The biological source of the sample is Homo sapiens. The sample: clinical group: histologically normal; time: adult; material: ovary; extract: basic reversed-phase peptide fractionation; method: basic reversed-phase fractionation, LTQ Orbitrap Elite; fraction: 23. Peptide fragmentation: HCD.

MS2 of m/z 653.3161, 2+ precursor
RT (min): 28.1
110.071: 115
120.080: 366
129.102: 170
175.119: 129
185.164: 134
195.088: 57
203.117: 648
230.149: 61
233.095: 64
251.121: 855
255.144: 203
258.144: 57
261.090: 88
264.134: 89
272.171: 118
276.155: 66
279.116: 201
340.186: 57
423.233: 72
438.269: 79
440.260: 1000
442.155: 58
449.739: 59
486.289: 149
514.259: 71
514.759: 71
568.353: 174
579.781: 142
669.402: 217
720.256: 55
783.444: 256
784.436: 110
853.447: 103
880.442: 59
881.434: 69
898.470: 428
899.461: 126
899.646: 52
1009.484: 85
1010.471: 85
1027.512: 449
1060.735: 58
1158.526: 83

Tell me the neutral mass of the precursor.
1304.618 Da; that is (m/z − 1.00728) times 2.

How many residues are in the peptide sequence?
It has 11 residues.

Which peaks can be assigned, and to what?
y1 175.12
y2 272.17
y4 440.26
y5 568.35
y6 669.40
y7 783.44
y8 898.47
y8++ 449.74
y9 1027.51
y9++ 514.26
y10++ 579.78
b2 279.12
y2-NH3 255.14
y4-NH3 423.23
a2 251.12
internal TK 230.15
internal ME-CO 233.10
internal ME 261.09
immonium F 120.08
y9++ M+1 514.76

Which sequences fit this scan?
FMEDNTKPAPR
Posterior probability: 99%